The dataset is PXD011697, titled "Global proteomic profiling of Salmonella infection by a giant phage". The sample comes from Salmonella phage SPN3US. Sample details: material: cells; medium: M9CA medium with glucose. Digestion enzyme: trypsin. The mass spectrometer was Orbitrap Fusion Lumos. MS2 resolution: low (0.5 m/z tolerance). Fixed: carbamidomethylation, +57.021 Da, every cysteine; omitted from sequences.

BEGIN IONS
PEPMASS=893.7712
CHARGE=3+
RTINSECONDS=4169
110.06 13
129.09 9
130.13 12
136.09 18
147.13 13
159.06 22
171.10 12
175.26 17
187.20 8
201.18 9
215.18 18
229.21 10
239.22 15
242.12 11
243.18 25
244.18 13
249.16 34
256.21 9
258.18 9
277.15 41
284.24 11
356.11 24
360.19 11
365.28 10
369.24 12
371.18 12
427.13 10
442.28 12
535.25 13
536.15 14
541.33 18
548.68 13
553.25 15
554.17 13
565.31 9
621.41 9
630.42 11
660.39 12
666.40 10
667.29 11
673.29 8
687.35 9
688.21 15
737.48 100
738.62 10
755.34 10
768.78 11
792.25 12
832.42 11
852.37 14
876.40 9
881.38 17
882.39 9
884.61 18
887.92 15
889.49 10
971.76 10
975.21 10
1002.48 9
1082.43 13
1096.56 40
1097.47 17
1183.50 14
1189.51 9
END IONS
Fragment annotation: 175.26 -> y1 +R | 371.18 -> y3 +PV | 442.28 -> y4 +A | 541.33 -> y5 +V | 737.48 -> y7 +PV | 369.24 -> y7²⁺ | 852.37 -> y8 +D | 1096.56 -> y10 +PF | 975.21 -> y17²⁺ | 277.15 -> b2 +IY | 792.25 -> b13²⁺ | 256.21 -> y2-H2O | 249.16 -> a2 | 887.92 -> parent-H2O³⁺ | 110.06 -> immonium H | 136.09 -> immonium Y | 738.62 -> y7 isotope | 1097.47 -> y10 isotope
Peptide matches:
1) IYIQNVDHCN(+0.98)THSPFDPVVAPVR: likely, 80%
2) IYIQN(+0.98)VDHCNTHSPFDPVVAPVR: long shot, 10%
3) IYIQ(+0.98)NVDHCNTHSPFDPVVAPVR: long shot, 5%
Precursor neutral mass: 2678.292 Da